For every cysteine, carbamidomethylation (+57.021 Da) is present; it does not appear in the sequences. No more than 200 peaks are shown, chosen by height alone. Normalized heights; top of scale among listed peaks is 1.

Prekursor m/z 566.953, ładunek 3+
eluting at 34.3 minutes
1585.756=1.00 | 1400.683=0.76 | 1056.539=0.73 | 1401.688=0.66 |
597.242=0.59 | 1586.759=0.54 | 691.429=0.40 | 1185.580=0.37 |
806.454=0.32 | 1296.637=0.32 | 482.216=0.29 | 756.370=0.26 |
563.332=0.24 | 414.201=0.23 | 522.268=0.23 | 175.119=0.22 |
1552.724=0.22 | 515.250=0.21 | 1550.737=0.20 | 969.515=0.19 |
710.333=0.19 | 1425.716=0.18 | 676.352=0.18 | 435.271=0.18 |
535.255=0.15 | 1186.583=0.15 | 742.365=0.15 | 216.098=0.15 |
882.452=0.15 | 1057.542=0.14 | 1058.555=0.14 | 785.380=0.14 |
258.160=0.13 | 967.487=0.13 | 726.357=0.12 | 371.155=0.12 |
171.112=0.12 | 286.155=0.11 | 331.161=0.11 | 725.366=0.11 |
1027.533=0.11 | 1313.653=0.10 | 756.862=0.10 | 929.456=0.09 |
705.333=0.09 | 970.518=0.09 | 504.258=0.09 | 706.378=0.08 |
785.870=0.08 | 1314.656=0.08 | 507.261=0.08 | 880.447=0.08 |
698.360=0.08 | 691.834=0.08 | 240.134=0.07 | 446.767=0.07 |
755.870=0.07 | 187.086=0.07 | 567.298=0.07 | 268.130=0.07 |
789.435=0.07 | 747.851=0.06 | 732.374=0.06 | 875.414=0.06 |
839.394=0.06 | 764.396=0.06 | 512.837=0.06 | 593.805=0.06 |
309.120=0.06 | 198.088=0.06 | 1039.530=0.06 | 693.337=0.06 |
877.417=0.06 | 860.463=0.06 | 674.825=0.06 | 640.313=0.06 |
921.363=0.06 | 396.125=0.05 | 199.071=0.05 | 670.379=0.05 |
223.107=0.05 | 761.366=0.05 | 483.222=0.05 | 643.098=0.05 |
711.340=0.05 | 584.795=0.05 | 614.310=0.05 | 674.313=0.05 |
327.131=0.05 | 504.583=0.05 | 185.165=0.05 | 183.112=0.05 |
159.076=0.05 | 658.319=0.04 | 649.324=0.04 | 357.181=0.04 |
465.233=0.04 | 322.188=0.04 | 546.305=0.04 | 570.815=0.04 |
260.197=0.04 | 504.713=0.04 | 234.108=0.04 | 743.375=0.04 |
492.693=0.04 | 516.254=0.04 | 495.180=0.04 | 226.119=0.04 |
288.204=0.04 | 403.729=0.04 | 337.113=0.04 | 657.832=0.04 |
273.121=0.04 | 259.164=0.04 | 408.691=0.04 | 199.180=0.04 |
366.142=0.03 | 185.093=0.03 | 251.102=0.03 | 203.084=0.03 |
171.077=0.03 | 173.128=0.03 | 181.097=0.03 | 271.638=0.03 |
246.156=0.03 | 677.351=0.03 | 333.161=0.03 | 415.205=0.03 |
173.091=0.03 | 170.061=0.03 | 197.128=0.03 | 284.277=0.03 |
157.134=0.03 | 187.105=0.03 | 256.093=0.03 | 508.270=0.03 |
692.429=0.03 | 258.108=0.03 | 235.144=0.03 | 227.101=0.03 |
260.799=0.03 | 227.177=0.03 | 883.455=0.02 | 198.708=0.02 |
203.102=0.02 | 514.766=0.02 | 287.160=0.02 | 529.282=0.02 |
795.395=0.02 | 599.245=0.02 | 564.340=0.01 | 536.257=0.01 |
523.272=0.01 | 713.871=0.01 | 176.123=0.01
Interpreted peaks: 175.119 is y1, 288.204 is y2, 435.271 is y3, 563.332 is y4, 691.429 is y5, 806.454 is y6, 403.729 is y6^2, 969.515 is y7, 1056.539 is y8, 1185.580 is y9, 1313.653 is y10, 1400.683 is y11, 1585.756 is y13, 171.112 is b2, 546.305 is y4-NH3, 789.435 is y6-NH3, 1039.530 is y8-NH3, 584.795 is y9-NH3^2, 1296.637 is y10-NH3, 691.834 is y11-H2O^2, 755.870 is y12-H2O^2, 756.370 is y12-NH3^2, 198.088 is internal QS-H2O, 216.098 is internal QS, 223.107 is internal SY-CO, 251.102 is internal SY, 258.108 is internal QE, 273.121 is internal GQS, 535.255 is internal YDKQ, 176.123 is y1 M+1, 536.257 is internal YDKQ M+1, 564.340 is y4 M+1, 692.429 is y5 M+1, 970.518 is y7 M+1, 1057.542 is y8 M+1, 1058.555 is y8 M+2, 1186.583 is y9 M+1, 1314.656 is y10 M+1, 1401.688 is y11 M+1, 1586.759 is y13 M+1
Top candidate: LGQSQESYDKQFLR
Certainty: near certain
Formula: C74H115N21O25
Monoisotopic mass: 1697.8373 Da
Cleavages seen: 13 of 13
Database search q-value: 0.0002
Order not fixed by the main ion series: none

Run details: The sample was taken from Candida albicans. The proteins underwent trypsin digestion. Acquired on Q Exactive.